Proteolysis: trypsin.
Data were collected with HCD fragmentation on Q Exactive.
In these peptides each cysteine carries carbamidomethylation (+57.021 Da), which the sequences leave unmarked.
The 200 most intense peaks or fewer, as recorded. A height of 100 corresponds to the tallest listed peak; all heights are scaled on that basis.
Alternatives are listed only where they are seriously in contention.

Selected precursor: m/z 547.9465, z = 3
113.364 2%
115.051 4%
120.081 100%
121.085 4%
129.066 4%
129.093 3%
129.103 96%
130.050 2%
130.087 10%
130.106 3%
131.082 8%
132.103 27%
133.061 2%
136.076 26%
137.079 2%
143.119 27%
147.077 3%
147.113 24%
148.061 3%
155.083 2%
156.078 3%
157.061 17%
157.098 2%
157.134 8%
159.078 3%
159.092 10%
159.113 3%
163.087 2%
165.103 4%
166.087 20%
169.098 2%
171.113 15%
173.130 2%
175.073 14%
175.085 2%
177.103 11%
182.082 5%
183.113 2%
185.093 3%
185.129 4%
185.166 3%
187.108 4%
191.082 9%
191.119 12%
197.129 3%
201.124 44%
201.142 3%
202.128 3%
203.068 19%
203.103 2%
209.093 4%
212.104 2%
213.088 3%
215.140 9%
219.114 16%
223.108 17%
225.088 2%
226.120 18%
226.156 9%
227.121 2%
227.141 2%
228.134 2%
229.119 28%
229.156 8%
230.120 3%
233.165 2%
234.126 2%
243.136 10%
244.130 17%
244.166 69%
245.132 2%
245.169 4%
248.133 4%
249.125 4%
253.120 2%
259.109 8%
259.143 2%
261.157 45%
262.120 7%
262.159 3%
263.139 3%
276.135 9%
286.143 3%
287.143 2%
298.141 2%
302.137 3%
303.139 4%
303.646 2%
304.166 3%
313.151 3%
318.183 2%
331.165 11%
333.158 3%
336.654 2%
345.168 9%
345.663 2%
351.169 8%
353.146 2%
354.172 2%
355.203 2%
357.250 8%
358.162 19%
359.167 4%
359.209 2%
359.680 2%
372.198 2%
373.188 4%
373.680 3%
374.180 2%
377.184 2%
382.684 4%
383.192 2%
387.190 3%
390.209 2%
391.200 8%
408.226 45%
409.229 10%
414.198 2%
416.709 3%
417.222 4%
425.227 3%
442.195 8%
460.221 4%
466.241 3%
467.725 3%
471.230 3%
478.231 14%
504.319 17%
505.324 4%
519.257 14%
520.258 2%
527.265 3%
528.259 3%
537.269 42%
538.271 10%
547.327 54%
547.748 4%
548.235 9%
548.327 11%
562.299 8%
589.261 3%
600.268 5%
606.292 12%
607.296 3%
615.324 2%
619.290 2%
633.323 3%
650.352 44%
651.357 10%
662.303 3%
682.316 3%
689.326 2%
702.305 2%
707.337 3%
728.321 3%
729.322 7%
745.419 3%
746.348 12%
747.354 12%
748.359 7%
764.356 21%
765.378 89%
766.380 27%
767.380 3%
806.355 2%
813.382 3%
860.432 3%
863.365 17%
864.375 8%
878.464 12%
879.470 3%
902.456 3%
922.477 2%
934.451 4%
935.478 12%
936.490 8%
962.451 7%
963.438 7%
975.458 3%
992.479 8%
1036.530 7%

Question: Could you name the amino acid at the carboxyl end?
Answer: K = lysine.

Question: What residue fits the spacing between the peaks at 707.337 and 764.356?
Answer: The spacing comes out at 57.019. That corresponds to glycine (G), residue mass 57.021.

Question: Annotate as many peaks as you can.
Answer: y1 at 147.11 | y2 at 261.16 | y2 2+ at 131.08 | y3 at 408.23 | y4 at 537.27 | y5 at 650.35 | y6 at 765.38 | y6 2+ at 383.19 | y7 at 878.46 | y8 at 935.48 | y9 at 1036.53 | b2 at 203.07 | b3 at 331.17 | b3 2+ at 166.09 | b4 at 478.23 | b5 at 606.29 | b5 2+ at 303.65 | b6 at 707.34 | b6 2+ at 354.17 | b7 at 764.36 | b7 2+ at 382.68 | b9 at 992.48 | y1-H2O at 129.10 | y1-NH3 at 130.09 | y2-NH3 at 244.13 | y3-NH3 at 391.20 | y4-H2O at 519.26 | y5-NH3 at 633.32 | b3-H2O at 313.15 | b4-H2O at 460.22 | b5-NH3 at 589.26 | b6-H2O at 689.33 | b6-H2O 2+ at 345.17 | b6-NH3 2+ at 345.66 | b7-H2O at 746.35 | b7-H2O 2+ at 373.68 | b8-NH3 at 860.43 | b9-NH3 at 975.46 | a2 at 175.07 | internal-GL-CO at 143.12 | internal-TG at 159.08 | internal-GL at 171.11 | internal-LD-CO at 201.12 | internal-LE-CO at 215.14 | internal-LD at 229.12 | internal-FN-CO at 234.13 | internal-LE at 243.14 | internal-FN at 262.12 | internal-FQ at 276.14 | internal-GLD at 286.14 | internal-DLE at 358.16 | internal-FQT at 377.18 | internal-TGLD at 387.19 | imm. F at 120.08 | imm. F M+1 at 121.09 | y1-H2O M+1 at 130.11 | internal-LD-CO M+1 at 202.13 | internal-LD M+1 at 230.12 | y2-NH3 M+1 at 245.13 | y2 M+1 at 262.16 | internal-DLE M+1 at 359.17 | b7-H2O 2+ M+1 at 374.18 | y3 M+1 at 409.23 | y4-H2O M+1 at 520.26 | y4 M+1 at 538.27 | b5 M+1 at 607.30 | y5 M+1 at 651.36 | y6 M+1 at 766.38 | y6 M+2 at 767.38 | y7 M+1 at 879.47 | y8 M+1 at 936.49

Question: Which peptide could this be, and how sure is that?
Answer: SDKFQTGLDLEFNK (confidence 0.99)

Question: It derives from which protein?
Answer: Vitellogenin (NEMVEDRAFT_v1g205229, A7S177), residues 721 to 734.

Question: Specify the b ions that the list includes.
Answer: b2, b3, b4, b5, b6, b7 and b9.

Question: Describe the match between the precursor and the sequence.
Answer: A theoretical m/z of 547.9421 puts the error at +8.0 ppm.

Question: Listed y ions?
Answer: y1, y2, y3, y4, y5, y6, y7, y8 and y9.